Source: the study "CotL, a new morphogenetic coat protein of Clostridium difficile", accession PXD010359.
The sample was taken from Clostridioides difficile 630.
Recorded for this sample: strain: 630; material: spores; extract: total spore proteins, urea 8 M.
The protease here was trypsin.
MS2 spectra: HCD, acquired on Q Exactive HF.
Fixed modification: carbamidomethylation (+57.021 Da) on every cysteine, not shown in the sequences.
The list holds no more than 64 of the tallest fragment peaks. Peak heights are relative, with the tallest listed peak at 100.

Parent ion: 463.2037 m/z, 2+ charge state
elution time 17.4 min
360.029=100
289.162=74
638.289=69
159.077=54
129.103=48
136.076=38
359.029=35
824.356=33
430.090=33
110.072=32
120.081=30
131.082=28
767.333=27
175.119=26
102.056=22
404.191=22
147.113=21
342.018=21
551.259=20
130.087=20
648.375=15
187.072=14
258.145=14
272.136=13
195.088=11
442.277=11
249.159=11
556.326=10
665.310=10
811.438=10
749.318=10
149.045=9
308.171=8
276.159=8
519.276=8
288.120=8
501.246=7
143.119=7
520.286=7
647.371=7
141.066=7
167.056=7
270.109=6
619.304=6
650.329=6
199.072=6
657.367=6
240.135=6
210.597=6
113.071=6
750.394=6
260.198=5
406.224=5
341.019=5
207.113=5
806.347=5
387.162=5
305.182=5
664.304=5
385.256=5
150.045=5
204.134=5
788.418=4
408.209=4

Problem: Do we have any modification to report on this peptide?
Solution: No, none.

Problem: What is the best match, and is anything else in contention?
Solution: TGESFDNR
Chance of being right: 99%

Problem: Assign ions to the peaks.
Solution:
y1 +R	175.119
y2 +N	289.162
y3 +D	404.191
y4 +F	551.259
y5 +S	638.289
y6 +E	767.333
y7 +G	824.356
b2 +TG	159.077
b3 +E	288.120
y2-NH3	272.136
y3-NH3	387.162
y6-H2O	749.318
y7-H2O	806.347
b2-H2O	141.066
b3-H2O	270.109
a2	131.082
internal GE	187.072
imm(E)	102.056
imm(F)	120.081

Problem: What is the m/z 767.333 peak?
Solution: m/z 767.333: y6, the last 6 residues (ESFDNR), charge 1+.

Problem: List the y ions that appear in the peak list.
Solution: y1, y2, y3, y4, y5, y6 and y7.

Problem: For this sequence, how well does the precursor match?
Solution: The deviation from the calculated m/z of 463.2041 is -0.9 ppm.

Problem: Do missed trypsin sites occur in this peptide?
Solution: Missed sites: 0.